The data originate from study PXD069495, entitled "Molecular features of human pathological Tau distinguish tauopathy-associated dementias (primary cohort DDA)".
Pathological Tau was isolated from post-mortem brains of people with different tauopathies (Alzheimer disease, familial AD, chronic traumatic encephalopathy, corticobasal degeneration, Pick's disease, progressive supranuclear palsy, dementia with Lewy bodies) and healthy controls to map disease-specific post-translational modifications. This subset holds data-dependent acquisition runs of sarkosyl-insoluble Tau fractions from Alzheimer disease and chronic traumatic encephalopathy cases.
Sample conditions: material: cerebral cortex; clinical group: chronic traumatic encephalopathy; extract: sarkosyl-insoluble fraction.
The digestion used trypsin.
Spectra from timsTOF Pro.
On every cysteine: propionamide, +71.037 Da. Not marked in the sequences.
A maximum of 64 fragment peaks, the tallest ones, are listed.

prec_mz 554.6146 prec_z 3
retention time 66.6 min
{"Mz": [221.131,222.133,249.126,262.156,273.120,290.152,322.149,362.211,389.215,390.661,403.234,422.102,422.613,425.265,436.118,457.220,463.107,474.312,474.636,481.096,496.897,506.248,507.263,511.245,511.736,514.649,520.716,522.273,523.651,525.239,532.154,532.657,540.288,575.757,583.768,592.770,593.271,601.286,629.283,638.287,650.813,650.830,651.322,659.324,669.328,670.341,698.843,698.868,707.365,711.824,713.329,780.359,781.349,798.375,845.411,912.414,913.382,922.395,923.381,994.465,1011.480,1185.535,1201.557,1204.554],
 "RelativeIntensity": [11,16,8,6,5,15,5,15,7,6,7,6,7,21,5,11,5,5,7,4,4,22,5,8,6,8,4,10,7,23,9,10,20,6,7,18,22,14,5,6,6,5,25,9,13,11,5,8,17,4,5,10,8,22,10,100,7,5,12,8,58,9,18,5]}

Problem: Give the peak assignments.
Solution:
912.414,y7
1011.480,y8
651.322,y5-H2O
506.248,y8^2
798.375,y6
593.271,y9-NH3^2 iso1
425.265,y3
540.288,y4
592.770,y9-NH3^2
1201.557,y9
707.365,y11^2
290.152,int(VW[Trp->Kynurenin])
362.211,b3
601.286,y9^2
669.328,y5
221.131,a2
522.273,y4-H2O
780.359,y6-H2O
781.349,y6-NH3
994.465,y8-NH3
249.126,b2
403.234,int(LVW[Trp->Kynurenin])
262.156,int(VW[Trp->Kynurenin]-CO)
650.813,y10^2
698.843,y11-NH3^2

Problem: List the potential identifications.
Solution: {"TFLVW[Trp->Kynurenin]VNEEDHLR": "90%"}